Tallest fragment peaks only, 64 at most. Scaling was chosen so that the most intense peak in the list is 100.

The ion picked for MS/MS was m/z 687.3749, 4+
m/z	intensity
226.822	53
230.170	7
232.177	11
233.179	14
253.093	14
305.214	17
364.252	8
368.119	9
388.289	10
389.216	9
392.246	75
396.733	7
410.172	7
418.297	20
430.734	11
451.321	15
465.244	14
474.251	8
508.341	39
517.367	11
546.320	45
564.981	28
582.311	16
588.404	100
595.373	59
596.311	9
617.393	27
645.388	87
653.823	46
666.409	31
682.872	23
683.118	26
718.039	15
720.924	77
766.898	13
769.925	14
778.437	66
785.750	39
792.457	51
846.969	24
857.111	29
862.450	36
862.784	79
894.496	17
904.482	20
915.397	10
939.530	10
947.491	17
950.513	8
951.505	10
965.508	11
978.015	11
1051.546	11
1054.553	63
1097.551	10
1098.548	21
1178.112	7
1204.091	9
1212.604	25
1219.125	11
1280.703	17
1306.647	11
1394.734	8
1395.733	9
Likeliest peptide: (+304.21)-SPGVFFDHDGGK(+304.21)NNASGK(+304.21)
Match confidence: confident
Molecular formula: C103[13C]21H191N27[15N]6O36 | Explained intensity: 62% | Cleavages seen: 13 of 17 | Source protein: DNA-directed RNA polymerase subunit beta (rpoB, Q6MJ09) | Position in protein: 170-187 | Order not shown by the fragments: P2-G3, G10-K12
What each peak is: y1 451.321 | y2 508.341 | y3 595.373 | y4 666.409 | y6 894.496 | y9^2 720.924 | y10^2 778.437 | y11^2 846.969 | y11^3 564.981 | y12^2 904.482 | y13^2 978.015 | y14^2 1051.546 | y17^2 1178.112 | y17^3 785.750 | b1 392.246 | b3 546.320 | b4 645.388 | b5 792.457 | b6 939.530 | b7 1054.553 | b8^2 596.311 | b9 1306.647 | b9^2 653.823 | b15^3 718.039 | y10-17^2 769.925 | a1 364.252 | a4 617.393 | precursor-18^4 682.872 | precursor-17^4 683.118 | internal-DH 253.093 | internal-DHD 368.119 | internal-FFD 410.172 | intact tag 305.214

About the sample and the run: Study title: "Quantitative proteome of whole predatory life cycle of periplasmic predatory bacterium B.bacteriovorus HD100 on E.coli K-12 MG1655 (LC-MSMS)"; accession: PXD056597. The sample under study is from Bdellovibrio bacteriovorus HD100. Sample details: strain: HD100 and K-12 MG1655; material: cell pellet; genotype: wild type; medium: Ca/HEPES buffer. Peptides were produced with trypsin as the protease. Acquisition instrument: Orbitrap Fusion Lumos.